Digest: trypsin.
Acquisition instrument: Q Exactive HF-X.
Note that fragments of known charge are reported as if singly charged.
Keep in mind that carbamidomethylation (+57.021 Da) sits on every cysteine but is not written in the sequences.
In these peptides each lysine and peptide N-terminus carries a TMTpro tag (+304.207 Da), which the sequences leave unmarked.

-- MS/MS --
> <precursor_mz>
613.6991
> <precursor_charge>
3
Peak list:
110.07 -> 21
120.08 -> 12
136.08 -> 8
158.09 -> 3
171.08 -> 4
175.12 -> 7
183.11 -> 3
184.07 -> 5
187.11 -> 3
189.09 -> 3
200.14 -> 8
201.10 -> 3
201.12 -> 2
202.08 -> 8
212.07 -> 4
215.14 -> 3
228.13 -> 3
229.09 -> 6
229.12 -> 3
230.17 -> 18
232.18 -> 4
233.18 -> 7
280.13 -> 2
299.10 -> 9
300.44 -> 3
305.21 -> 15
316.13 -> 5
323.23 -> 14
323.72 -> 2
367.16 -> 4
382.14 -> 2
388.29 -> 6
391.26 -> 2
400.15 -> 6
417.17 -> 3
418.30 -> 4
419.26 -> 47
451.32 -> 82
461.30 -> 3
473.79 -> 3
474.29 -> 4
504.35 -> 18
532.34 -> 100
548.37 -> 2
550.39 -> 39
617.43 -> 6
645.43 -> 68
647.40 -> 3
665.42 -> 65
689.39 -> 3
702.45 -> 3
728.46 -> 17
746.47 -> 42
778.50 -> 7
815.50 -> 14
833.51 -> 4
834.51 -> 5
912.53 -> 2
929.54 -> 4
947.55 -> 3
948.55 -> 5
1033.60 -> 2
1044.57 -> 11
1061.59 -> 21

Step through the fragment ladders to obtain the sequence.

Precursor neutral mass is 1838.075 Da (m/z 613.6991, charge state 3+).

y series, C-terminal residue first, counted from water plus a proton (19.018):
y1 451.32: +432.30 = K(+304.21)
y2 550.39: +99.07 = V
y3 665.42: +115.03 = D
y4 778.50: +113.08 = L/I
MH+ minus the last y ion: 1060.58 = an unassigned stretch

Starting from a proton (1.007), the b series reads from the N-terminus:
b1 419.26: +418.25 = N with the terminal +304.21
b2 532.34: +113.08 = L/I
b3 645.43: +113.09 = L/I
b4 746.47: +101.04 = T
b5 833.51: +87.04 = S
b6 947.55: +114.04 = N
b7 1061.59: +114.04 = N

The match is NILTSNNIDVK (calculated mass 1838.076 Da). The ladders do not distinguish L from I.

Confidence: 0.99
What each peak is:
171.08 int TS-H2O
184.07 int SN-H2O
189.09 int TS
200.14 int NI-CO
201.10 int NN-CO
201.12 int ID-CO
202.08 int SN
215.14 int LT
228.13 int NI
229.09 int NN
229.12 int ID
305.21 cleaved tag
316.13 int SNN
391.26 a1
417.17 int TSNN
419.26 b1
451.32 y1
504.35 a2
532.34 b2
550.39 y2
617.43 a3
645.43 b3
647.40 y3-H2O
665.42 y3
728.46 b4-H2O
746.47 b4
778.50 y4
815.50 b5-H2O
833.51 b5
929.54 b6-H2O
947.55 b6
1033.60 a7
1044.57 b7-NH3
1061.59 b7